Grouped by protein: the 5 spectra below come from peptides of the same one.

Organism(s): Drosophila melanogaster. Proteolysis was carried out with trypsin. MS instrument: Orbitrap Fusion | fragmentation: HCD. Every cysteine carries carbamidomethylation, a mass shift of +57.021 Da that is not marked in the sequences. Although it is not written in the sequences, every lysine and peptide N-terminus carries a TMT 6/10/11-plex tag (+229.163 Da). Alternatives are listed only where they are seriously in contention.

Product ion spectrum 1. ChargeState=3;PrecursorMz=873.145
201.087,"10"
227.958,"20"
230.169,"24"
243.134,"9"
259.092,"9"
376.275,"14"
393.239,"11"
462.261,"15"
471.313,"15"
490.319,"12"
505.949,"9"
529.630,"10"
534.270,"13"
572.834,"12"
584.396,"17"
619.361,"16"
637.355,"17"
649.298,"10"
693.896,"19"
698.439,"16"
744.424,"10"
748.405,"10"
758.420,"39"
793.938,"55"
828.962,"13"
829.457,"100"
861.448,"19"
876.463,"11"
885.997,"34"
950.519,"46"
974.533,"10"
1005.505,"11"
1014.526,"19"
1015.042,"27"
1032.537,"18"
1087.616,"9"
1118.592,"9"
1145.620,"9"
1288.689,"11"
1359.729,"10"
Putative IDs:
1. QILNSCSIIASNLLLVDEVMR | secure
Assignments:
201.087,"10" = unassigned
227.958,"20" = unassigned
230.169,"24" = cleaved tag
243.134,"9" = unassigned
259.092,"9" = unassigned
376.275,"14" = unassigned
393.239,"11" = unassigned
462.261,"15" = unassigned
471.313,"15" = b2+
490.319,"12" = unassigned
505.949,"9" = unassigned
529.630,"10" = unassigned
534.270,"13" = y4+
572.834,"12" = unassigned
584.396,"17" = b3+
619.361,"16" = unassigned
637.355,"17" = unassigned
649.298,"10" = y5+
693.896,"19" = unassigned
698.439,"16" = b4+
744.424,"10" = unassigned
748.405,"10" = unassigned
758.420,"39" = unassigned
793.938,"55" = unassigned
828.962,"13" = unassigned
829.457,"100" = unassigned
861.448,"19" = y7+
876.463,"11" = unassigned
885.997,"34" = unassigned
950.519,"46" = unassigned
974.533,"10" = y8+
1005.505,"11" = unassigned
1014.526,"19" = b7-H2O+
1015.042,"27" = unassigned
1032.537,"18" = b7+
1087.616,"9" = y9+
1118.592,"9" = unassigned
1145.620,"9" = b8+
1288.689,"11" = y11+
1359.729,"10" = y12+

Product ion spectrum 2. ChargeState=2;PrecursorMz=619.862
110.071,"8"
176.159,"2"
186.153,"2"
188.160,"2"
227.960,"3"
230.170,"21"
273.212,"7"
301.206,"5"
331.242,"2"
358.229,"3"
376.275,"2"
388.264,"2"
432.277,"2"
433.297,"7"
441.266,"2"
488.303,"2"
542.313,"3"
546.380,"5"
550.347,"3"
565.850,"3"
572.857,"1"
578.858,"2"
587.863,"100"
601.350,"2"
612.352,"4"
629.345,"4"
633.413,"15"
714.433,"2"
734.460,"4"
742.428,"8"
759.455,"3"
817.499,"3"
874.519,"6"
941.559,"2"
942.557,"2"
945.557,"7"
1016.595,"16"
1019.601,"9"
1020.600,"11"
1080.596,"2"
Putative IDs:
1. AGM[+15.9949]TSLKG | secure
Assignments:
110.071,"8" = unassigned
176.159,"2" = unassigned
186.153,"2" = unassigned
188.160,"2" = unassigned
227.960,"3" = unassigned
230.170,"21" = cleaved tag
273.212,"7" = a1+
301.206,"5" = b1+
331.242,"2" = unassigned
358.229,"3" = b2+
376.275,"2" = unassigned
388.264,"2" = unassigned
432.277,"2" = unassigned
433.297,"7" = y2+
441.266,"2" = b3-CH4SO+
488.303,"2" = unassigned
542.313,"3" = b4-CH4SO+
546.380,"5" = y3+
550.347,"3" = unassigned
565.850,"3" = unassigned
572.857,"1" = unassigned
578.858,"2" = unassigned
587.863,"100" = parent-CH4SO++
601.350,"2" = unassigned
612.352,"4" = unassigned
629.345,"4" = b5-CH4SO+
633.413,"15" = y4+
714.433,"2" = unassigned
734.460,"4" = y5+
742.428,"8" = b6-CH4SO+
759.455,"3" = unassigned
817.499,"3" = y6-CH4SO+
874.519,"6" = y7-CH4SO+
941.559,"2" = unassigned
942.557,"2" = unassigned
945.557,"7" = unassigned
1016.595,"16" = unassigned
1019.601,"9" = unassigned
1020.600,"11" = unassigned
1080.596,"2" = unassigned

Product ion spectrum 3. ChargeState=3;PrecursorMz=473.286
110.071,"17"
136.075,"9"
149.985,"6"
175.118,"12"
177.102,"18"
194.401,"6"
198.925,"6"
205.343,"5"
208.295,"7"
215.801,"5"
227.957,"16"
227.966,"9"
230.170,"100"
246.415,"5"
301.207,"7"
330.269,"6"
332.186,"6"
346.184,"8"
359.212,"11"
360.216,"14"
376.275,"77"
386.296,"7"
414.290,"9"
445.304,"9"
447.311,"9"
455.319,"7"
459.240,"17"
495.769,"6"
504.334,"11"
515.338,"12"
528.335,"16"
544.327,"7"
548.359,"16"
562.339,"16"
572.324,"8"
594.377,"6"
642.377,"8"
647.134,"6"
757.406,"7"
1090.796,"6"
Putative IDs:
1. AINNTIADK | secure
Assignments:
110.071,"17" = unassigned
136.075,"9" = unassigned
149.985,"6" = unassigned
175.118,"12" = unassigned
177.102,"18" = unassigned
194.401,"6" = unassigned
198.925,"6" = unassigned
205.343,"5" = unassigned
208.295,"7" = unassigned
215.801,"5" = unassigned
227.957,"16" = unassigned
227.966,"9" = unassigned
230.170,"100" = cleaved tag
246.415,"5" = unassigned
301.207,"7" = b1+
330.269,"6" = unassigned
332.186,"6" = unassigned
346.184,"8" = unassigned
359.212,"11" = unassigned
360.216,"14" = unassigned
376.275,"77" = y1+
386.296,"7" = a2+
414.290,"9" = b2+
445.304,"9" = unassigned
447.311,"9" = unassigned
455.319,"7" = unassigned
459.240,"17" = unassigned
495.769,"6" = unassigned
504.334,"11" = unassigned
515.338,"12" = unassigned
528.335,"16" = b3+
544.327,"7" = y3-H2O+
548.359,"16" = unassigned
562.339,"16" = y3+
572.324,"8" = unassigned
594.377,"6" = unassigned
642.377,"8" = b4+
647.134,"6" = unassigned
757.406,"7" = unassigned
1090.796,"6" = unassigned

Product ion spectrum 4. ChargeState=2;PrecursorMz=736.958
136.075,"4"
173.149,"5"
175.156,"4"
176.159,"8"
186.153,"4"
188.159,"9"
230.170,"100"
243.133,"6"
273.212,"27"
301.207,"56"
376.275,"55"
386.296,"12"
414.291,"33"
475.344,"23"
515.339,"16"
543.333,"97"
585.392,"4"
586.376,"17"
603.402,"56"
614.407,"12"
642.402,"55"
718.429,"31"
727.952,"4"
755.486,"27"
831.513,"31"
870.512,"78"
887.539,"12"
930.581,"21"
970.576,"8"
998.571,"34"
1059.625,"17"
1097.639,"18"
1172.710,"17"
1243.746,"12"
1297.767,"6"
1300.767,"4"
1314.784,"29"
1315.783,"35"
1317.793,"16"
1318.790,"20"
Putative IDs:
1. ALEVLDQVK | secure
Assignments:
136.075,"4" = unassigned
173.149,"5" = unassigned
175.156,"4" = unassigned
176.159,"8" = unassigned
186.153,"4" = unassigned
188.159,"9" = unassigned
230.170,"100" = cleaved tag
243.133,"6" = int LE
273.212,"27" = a1+
301.207,"56" = b1+
376.275,"55" = y1+
386.296,"12" = a2+
414.291,"33" = b2+
475.344,"23" = y2+
515.339,"16" = a3+
543.333,"97" = b3+
585.392,"4" = y3-H2O+
586.376,"17" = y3-NH3+
603.402,"56" = y3+
614.407,"12" = a4+
642.402,"55" = b4+
718.429,"31" = y4+
727.952,"4" = parent-H2O++
755.486,"27" = b5+
831.513,"31" = y5+
870.512,"78" = b6+
887.539,"12" = unassigned
930.581,"21" = y6+
970.576,"8" = a7+
998.571,"34" = b7+
1059.625,"17" = y7+
1097.639,"18" = b8+
1172.710,"17" = y8+
1243.746,"12" = unassigned
1297.767,"6" = unassigned
1300.767,"4" = unassigned
1314.784,"29" = unassigned
1315.783,"35" = unassigned
1317.793,"16" = unassigned
1318.790,"20" = unassigned

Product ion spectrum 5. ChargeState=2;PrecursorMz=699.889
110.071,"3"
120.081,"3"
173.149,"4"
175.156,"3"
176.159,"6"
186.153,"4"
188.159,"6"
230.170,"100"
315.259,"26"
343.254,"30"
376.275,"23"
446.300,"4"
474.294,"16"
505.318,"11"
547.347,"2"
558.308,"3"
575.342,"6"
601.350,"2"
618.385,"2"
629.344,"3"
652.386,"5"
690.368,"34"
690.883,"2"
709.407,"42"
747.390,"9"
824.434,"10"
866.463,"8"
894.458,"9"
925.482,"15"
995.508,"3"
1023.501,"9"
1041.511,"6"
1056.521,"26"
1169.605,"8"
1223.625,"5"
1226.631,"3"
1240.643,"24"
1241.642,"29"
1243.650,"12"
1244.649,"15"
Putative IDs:
1. IMTDGFEK | secure
Assignments:
110.071,"3" = unassigned
120.081,"3" = immonium F
173.149,"4" = unassigned
175.156,"3" = unassigned
176.159,"6" = unassigned
186.153,"4" = unassigned
188.159,"6" = unassigned
230.170,"100" = cleaved tag
315.259,"26" = a1+
343.254,"30" = b1+
376.275,"23" = y1+
446.300,"4" = a2+
474.294,"16" = b2+
505.318,"11" = y2+
547.347,"2" = a3+
558.308,"3" = unassigned
575.342,"6" = b3+
601.350,"2" = unassigned
618.385,"2" = unassigned
629.344,"3" = unassigned
652.386,"5" = y3+
690.368,"34" = b4+
690.883,"2" = parent-H2O++
709.407,"42" = y4+
747.390,"9" = b5+
824.434,"10" = y5+
866.463,"8" = a6+
894.458,"9" = b6+
925.482,"15" = y6+
995.508,"3" = a7+
1023.501,"9" = b7+
1041.511,"6" = unassigned
1056.521,"26" = y7+
1169.605,"8" = unassigned
1223.625,"5" = unassigned
1226.631,"3" = unassigned
1240.643,"24" = unassigned
1241.642,"29" = unassigned
1243.650,"12" = unassigned
1244.649,"15" = unassigned

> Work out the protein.
Chaperonin containing TCP1 subunit 6 (CCT6, Q9VXQ5).

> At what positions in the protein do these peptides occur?
IMTDGFEK (118-125), ALEVLDQVK (130-138), AINNTIADK (399-407), QILNSCSIIASNLLLVDEVMR (505-525), AGMTSLKG (526-533).

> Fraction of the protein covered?
The peptides include 55 of the 533 residues of the protein (10%).